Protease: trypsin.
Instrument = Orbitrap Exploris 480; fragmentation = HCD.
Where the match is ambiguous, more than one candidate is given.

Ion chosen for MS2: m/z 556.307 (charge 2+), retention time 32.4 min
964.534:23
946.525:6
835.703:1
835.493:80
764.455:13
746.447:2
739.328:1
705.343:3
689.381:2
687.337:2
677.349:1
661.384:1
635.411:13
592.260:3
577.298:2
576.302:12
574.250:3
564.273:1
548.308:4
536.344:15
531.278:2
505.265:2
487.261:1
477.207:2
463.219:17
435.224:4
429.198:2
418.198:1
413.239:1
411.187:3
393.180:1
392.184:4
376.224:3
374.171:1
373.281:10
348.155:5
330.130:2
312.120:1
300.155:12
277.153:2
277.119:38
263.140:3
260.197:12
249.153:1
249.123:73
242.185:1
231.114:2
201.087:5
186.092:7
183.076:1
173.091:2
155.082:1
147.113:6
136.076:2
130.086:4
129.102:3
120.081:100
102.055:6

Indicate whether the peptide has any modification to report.
No, none to report.

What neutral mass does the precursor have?
Take the m/z, subtract 1.00728, multiply what remains by 2, and you get 1110.599 Da.

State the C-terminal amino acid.
Lysine, K.

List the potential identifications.
FEAEVYILK
Certainty: confident, 99%
Lower-ranked matches: -

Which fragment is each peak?
102.055 is imm E; 120.081 is imm F; 129.102 is y1-18; 130.086 is y1-17; 136.076 is imm Y; 147.113 is y1; 173.091 is EA-28 internal; 183.076 is EA-18 internal; 201.087 is EA internal; 242.185 is y2-18; 249.123 is a2; 260.197 is y2; 263.140 is VY internal; 277.119 is b2; 277.153 is YI internal; 300.155 is AEV internal; 312.120 is EAE-18 internal; 330.130 is EAE internal; 348.155 is b3; 373.281 is y3; 374.171 is EVY-18 internal; 376.224 is VYI internal; 392.184 is EVY internal; 429.198 is EAEV internal; 463.219 is AEVY internal; 505.265 is EVYI internal; 536.344 is y4; 635.411 is y5; 739.328 is b6; 746.447 is y6-18; 764.455 is y6; 835.493 is y7; 946.525 is y8-18; 964.534 is y8

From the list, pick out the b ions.
b2, b3 and b6.

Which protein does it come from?
Elongation factor Tu (tuf, F0RA37, Cellulophaga lytica), residues 306 to 314.

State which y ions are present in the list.
y1, y2, y3, y4, y5, y6, y7 and y8.